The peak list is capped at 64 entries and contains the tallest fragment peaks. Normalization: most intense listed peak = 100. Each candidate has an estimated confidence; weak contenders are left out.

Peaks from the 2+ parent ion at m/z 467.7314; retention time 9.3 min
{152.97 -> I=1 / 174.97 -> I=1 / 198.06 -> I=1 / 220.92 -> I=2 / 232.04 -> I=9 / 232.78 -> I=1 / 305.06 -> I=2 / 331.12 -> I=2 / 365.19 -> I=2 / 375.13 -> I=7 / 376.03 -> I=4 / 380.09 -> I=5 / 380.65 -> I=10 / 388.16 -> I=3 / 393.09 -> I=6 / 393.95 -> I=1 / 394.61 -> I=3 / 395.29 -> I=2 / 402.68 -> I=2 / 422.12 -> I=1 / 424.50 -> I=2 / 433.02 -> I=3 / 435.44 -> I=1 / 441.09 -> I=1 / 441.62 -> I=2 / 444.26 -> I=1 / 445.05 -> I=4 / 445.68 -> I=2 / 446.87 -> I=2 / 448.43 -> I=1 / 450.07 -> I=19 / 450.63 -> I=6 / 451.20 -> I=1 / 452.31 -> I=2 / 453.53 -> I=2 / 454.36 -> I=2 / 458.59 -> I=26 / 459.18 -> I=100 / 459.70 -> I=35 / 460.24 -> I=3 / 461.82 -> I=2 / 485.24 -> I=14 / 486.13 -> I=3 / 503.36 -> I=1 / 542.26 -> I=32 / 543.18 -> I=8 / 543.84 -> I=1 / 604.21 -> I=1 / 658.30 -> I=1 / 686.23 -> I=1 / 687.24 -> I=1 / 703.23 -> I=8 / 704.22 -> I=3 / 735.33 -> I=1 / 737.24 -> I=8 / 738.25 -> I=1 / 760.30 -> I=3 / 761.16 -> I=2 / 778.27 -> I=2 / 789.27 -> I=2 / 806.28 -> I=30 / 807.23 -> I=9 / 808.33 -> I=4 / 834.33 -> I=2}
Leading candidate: SSSMGPRGR, very low; SSSMGRPGR, very low; QASEMRGR, very low
Observed mass: 933.448 Da
Marked peaks for the first candidate:
{152.97 -> I=1 ? / 174.97 -> I=1 ? / 198.06 -> I=1 ? / 220.92 -> I=2 ? / 232.04 -> I=9 y_2 / 232.78 -> I=1 ? / 305.06 -> I=2 ? / 331.12 -> I=2 ? / 365.19 -> I=2 ? / 375.13 -> I=7 b_4-H2O / 376.03 -> I=4 ? / 380.09 -> I=5 ? / 380.65 -> I=10 y_7^2 or b_8^2 / 388.16 -> I=3 y_3 / 393.09 -> I=6 b_4 / 393.95 -> I=1 b_4 13C / 394.61 -> I=3 ? / 395.29 -> I=2 ? / 402.68 -> I=2 ? / 422.12 -> I=1 ? / 424.50 -> I=2 ? / 433.02 -> I=3 ? / 435.44 -> I=1 ? / 441.09 -> I=1 ? / 441.62 -> I=2 ? / 444.26 -> I=1 ? / 445.05 -> I=4 ? / 445.68 -> I=2 ? / 446.87 -> I=2 ? / 448.43 -> I=1 ? / 450.07 -> I=19 b_5 / 450.63 -> I=6 ? / 451.20 -> I=1 ? / 452.31 -> I=2 ? / 453.53 -> I=2 ? / 454.36 -> I=2 ? / 458.59 -> I=26 precursor-H2O^2 / 459.18 -> I=100 ? / 459.70 -> I=35 precursor-NH3^2 / 460.24 -> I=3 ? / 461.82 -> I=2 ? / 485.24 -> I=14 y_4 / 486.13 -> I=3 y_4 13C / 503.36 -> I=1 ? / 542.26 -> I=32 y_5 / 543.18 -> I=8 y_5 13C / 543.84 -> I=1 ? / 604.21 -> I=1 ? / 658.30 -> I=1 ? / 686.23 -> I=1 ? / 687.24 -> I=1 ? / 703.23 -> I=8 b_7 / 704.22 -> I=3 b_7 13C / 735.33 -> I=1 ? / 737.24 -> I=8 ? / 738.25 -> I=1 ? / 760.30 -> I=3 ? / 761.16 -> I=2 ? / 778.27 -> I=2 ? / 789.27 -> I=2 ? / 806.28 -> I=30 ? / 807.23 -> I=9 ? / 808.33 -> I=4 ? / 834.33 -> I=2 ?}

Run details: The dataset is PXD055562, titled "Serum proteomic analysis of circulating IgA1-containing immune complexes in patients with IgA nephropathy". The sample was prepared from Homo sapiens. Protease for the digest: trypsin. Measured on LTQ Orbitrap Velos. Fragments were measured at unit resolution, so match them within 0.5 m/z.